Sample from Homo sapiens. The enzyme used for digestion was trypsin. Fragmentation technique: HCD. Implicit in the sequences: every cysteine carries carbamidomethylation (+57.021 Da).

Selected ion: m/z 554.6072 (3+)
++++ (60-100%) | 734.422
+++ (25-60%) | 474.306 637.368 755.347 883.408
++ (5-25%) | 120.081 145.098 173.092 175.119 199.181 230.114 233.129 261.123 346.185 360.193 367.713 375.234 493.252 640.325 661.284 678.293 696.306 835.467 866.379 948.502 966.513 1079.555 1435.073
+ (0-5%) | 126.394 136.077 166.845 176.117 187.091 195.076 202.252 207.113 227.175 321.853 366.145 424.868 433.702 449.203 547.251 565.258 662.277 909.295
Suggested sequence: TAGTSFMMTPYVVTR
Match probability: 99%
PTMs: none; Elemental formula: C73H116N18O22S2; Precursor error: +2.7 ppm; Explained intensity: 68%; Measured neutral mass: 1660.800 Da; Residues the ladder does not order: T1-A2, T4-F6, V13-T14
What each peak is:
175.119 → y1
375.234 → y3
474.306 → y4
637.368 → y5
734.422 → y6
367.713 → y6²⁺
835.467 → y7
966.513 → y8
173.092 → b2
230.114 → b3
565.258 → b6
696.306 → b7
948.502 → y8-H2O
1079.555 → y9-H2O
547.251 → b6-H2O
678.293 → b7-H2O
145.098 → a2
233.129 → int(PY-CO)
261.123 → int(PY)
360.193 → int(PYV)
120.081 → imm(F)
136.077 → imm(Y)